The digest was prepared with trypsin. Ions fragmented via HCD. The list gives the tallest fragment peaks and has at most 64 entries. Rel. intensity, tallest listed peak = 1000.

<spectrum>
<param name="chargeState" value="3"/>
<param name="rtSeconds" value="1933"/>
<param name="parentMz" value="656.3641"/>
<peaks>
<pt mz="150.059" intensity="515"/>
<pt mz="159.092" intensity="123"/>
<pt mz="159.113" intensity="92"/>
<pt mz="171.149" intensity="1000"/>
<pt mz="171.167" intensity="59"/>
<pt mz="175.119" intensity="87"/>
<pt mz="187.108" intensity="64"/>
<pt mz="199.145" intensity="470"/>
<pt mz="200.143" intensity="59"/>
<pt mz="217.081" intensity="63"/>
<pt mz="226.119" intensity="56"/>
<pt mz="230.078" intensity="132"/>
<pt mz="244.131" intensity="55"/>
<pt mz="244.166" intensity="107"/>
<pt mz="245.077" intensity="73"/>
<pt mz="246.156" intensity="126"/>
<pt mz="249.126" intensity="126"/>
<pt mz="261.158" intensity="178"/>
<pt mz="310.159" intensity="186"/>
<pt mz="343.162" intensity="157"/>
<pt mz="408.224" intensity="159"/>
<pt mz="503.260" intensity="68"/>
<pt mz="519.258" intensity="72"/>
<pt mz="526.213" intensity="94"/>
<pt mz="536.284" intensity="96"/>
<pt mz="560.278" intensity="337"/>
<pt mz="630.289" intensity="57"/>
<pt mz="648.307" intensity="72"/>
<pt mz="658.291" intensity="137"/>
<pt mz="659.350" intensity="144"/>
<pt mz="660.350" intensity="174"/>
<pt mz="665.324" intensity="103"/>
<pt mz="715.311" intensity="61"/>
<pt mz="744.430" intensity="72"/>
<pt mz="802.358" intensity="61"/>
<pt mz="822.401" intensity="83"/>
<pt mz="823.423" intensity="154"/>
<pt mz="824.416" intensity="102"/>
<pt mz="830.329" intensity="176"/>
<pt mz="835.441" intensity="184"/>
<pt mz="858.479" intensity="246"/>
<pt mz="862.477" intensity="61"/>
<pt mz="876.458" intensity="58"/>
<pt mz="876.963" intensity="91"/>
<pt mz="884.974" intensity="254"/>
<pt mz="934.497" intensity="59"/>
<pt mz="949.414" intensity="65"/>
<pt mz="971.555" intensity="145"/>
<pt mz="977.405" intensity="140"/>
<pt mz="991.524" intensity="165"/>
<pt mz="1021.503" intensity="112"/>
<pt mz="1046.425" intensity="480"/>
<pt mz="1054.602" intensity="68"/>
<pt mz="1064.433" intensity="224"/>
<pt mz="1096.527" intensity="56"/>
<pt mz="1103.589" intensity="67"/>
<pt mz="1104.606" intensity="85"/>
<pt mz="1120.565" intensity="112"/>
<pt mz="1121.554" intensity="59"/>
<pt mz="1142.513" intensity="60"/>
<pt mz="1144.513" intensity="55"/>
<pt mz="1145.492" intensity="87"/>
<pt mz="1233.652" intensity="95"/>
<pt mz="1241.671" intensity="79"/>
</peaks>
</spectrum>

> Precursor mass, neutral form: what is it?
Take the m/z, subtract 1.00728, multiply what remains by 3, and you get 1966.070 Da.

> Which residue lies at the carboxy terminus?
Lysine, K.

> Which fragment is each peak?
  261.158 y2 +NK
  408.224 y3 +F
  536.284 y4 +Q
  862.477 y7 +NVI
  991.524 y8 +E
  1104.606 y9 +I
  1241.671 y10 +H
  835.441 y14++
  884.974 y15++ +V
  934.497 y16++ +V
  199.145 b2 +VV
  244.131 y2-NH3
  519.258 y4-NH3
  876.458 y15-NH3++
  171.149 a2
  343.162 int ENV
  503.260 int IQFN
  876.963 y15-NH3++ M+1

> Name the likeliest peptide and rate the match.
VVVSNINHIENVIQFNK [very strong]

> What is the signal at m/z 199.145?
The m/z 199.145 peak is b2, meaning the first 2 residues (VV), charge 1+.

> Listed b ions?
b2.

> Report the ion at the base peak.
Assignment for m/z 171.149: a2, i.e. the first 2 residues (VV), charge 1+, minus CO.